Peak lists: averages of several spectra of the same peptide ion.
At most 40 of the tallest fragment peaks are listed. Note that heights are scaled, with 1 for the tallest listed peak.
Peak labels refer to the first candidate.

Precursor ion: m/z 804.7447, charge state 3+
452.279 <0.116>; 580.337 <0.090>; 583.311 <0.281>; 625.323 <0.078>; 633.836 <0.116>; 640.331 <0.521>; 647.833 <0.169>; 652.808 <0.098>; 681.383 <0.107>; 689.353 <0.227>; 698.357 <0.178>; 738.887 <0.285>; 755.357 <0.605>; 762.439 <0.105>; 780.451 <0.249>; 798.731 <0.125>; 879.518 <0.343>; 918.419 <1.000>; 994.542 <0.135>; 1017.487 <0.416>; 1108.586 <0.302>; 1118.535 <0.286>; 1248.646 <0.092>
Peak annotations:
b5	452.279
b7	580.337
y6	583.311
y7	640.331
y12^2+	652.808
b8	681.383
y8	755.357
b9-H2O	762.439
b9	780.451
precursor-H2O^3+	798.731
b10	879.518
y9	918.419
b11	994.542
y10	1017.487
b12	1108.586
y11	1118.535
Best candidate: APIGIGATVVN[Deamidated]NWTVYDGPGPNAK
ID confidence: medium, 80%
Other possibilities: APIGIGATVVNN[Deamidated]WTVYDGPGPNAK (very low, 20%)
The peaks do not settle the modification site.

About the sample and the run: The origin of the sample is Zea mays. Precursors were fragmented using CID.